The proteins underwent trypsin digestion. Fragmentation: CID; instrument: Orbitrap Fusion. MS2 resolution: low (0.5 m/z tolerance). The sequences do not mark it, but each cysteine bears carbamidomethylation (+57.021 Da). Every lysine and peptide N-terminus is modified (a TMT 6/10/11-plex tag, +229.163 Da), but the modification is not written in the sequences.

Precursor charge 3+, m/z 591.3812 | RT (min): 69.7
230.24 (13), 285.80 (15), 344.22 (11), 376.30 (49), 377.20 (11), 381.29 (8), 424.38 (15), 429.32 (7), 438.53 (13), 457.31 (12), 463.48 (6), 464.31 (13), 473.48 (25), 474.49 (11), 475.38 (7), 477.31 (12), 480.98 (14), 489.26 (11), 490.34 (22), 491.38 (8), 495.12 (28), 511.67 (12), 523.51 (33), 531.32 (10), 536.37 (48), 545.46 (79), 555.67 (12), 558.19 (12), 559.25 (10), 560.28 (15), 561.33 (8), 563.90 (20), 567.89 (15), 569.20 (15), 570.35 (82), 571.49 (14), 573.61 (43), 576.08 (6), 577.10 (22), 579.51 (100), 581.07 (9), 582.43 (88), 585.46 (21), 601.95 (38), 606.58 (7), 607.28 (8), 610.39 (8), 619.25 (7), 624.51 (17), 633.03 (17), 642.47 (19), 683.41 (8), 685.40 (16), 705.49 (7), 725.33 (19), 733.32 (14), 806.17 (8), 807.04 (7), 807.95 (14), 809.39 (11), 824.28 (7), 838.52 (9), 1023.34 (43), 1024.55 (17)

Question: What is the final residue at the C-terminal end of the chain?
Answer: Lysine, symbol K.

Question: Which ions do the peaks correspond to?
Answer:
* 376.30 = y1 +K
* 473.48 = y2 +P
* 570.35 = y3 +P
* 285.80 = y3 2+
* 683.41 = y4 +L
* 381.29 = b3 2+ +KSS
* 438.53 = b4 2+ +N
* 495.12 = b5 2+ +L
* 545.46 = b6 2+ +T
* 601.95 = b7 2+ +L
* 536.37 = b6-H2O 2+
* 377.20 = y1 isotope
* 474.49 = y2 isotope
* 571.49 = y3 isotope

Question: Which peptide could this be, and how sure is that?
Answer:
  KSSNLTLPPK (confidence 99%)

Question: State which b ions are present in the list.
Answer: b3, b4, b5, b6 and b7.

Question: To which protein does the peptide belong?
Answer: Tripeptidyl-peptidase 2 (TPP2, P29144), residues 935 to 944.

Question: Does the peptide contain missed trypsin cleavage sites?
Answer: It contains 1, located after K1.